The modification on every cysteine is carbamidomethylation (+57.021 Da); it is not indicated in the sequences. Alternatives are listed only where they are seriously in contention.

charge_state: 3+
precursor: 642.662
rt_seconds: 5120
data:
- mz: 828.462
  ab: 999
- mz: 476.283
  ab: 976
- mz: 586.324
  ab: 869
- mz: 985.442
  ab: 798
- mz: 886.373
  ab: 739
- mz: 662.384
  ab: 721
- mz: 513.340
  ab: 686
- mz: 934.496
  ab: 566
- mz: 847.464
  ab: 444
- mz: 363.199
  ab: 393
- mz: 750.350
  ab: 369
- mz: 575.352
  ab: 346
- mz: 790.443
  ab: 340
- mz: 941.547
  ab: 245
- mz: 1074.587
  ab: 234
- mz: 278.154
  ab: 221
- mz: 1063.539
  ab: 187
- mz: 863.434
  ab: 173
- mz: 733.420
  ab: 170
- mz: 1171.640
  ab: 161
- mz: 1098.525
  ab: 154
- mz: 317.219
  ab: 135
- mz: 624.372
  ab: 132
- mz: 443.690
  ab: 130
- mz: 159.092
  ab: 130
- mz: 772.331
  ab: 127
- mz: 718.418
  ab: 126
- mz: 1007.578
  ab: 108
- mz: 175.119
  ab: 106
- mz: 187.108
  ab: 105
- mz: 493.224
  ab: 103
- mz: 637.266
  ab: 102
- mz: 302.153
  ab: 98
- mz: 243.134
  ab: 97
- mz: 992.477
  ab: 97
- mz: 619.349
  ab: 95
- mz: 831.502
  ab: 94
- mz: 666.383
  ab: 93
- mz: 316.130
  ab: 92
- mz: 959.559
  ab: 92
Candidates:
#1 IGMVDYALESGGASVISTR (99%)
Elemental formula: C82H136N22O29S | Monoisotopic mass: 1924.9564 Da | Protein match: Protein unc-84-like B (Sun2, G3I2J5) | Location: 557-575 | Organism: Cricetulus griseus | Observed mass: 1924.964 Da | Order not fixed by the main ion series: I1-M3, V4-A7, S17-T18
Peaks accounted for:
476.283,y4
662.384,y6
934.496,y10
847.464,y9
363.199,y3
750.350,b7
575.352,y5
790.443,y8
1063.539,y11
863.434,b8
733.420,y7
175.119,y1
187.108,internal-SV
302.153,b3
243.134,internal-LE
992.477,b9
Likely interfering peptide: IPDQLVILDMK, 2+, precursor 642.87. Ions: y2 278.154, y5 619.349, b6 666.383, y6 718.418, y7 831.502, y8 959.559, b9 1007.578, y9 1074.587, y10 1171.640

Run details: The sample was obtained from Cricetulus griseus. Sample conditions: strain: CHO-K1GS (non-antibody producing); material: cell pellet; medium: CD FortiCHO with 4 mM L-glutamine; treatment: cycloheximide before harvest; dose: 100 µg/ml for 5 min; time: 96 h (exponential phase). The proteins had been digested by trypsin. Instrument used: Orbitrap Eclipse. Fragmentation used: HCD.